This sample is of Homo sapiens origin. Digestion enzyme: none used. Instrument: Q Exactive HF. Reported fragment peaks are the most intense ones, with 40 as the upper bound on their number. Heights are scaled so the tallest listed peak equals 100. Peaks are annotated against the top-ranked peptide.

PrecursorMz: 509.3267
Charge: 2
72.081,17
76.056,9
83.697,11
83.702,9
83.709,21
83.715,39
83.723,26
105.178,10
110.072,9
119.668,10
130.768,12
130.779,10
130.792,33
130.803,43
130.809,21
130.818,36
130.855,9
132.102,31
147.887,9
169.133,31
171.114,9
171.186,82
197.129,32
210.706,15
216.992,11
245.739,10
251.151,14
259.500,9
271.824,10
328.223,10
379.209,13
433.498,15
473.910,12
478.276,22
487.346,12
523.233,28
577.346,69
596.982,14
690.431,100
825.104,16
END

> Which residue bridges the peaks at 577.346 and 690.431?
Difference 113.085, in line with leucine or isoleucine (L/I) (residue mass 113.084).

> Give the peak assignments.
* 132.102 = y1
* 328.223 = y3
* 251.151 = b2
* 379.209 = b3
* 478.276 = b4
* 577.346 = b5
* 690.431 = b6
* 72.081 = Imm-V
* 110.072 = Imm-H

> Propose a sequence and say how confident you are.
IHQVVLPVL
Match probability: 99%

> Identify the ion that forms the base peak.
That peak, m/z 690.431, is b6: the first 6 residues (IHQVVL), charge 1+.

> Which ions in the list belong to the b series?
b2, b3, b4, b5 and b6.

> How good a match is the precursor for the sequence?
The theoretical value, m/z 509.3264, yields a relative error of +0.6 ppm.